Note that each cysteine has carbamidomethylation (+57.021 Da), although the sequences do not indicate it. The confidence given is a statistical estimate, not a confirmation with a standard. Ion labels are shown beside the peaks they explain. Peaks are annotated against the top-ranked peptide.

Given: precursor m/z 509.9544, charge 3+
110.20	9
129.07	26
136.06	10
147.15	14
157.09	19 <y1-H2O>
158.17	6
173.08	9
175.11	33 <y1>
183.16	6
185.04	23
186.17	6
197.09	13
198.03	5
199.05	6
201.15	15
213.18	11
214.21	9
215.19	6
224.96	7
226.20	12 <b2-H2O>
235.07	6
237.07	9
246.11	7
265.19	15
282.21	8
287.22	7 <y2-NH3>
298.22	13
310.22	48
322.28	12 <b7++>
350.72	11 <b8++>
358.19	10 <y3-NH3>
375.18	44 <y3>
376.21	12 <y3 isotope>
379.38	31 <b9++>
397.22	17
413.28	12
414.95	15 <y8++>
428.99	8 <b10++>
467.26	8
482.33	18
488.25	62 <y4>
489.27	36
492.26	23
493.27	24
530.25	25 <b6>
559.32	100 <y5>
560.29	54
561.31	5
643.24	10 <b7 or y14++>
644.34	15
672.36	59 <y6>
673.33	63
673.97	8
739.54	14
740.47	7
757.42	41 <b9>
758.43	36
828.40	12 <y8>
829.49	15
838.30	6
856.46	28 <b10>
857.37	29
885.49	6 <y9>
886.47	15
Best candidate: DKGSAALGGVLALAER - almost certain
Molecular formula: C65H114N20O22 | Calculated monoisotopic mass: 1526.8417 Da | Share of listed intensity explained: 45% | Bonds covered: 9 of 15 | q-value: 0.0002 | Neutral mass: 1526.841 Da

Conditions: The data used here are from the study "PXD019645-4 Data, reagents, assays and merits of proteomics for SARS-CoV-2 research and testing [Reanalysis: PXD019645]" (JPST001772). Peptides were produced with trypsin as the protease. Data acquired on Orbitrap Fusion Lumos. Fragment tolerance: 0.5 m/z.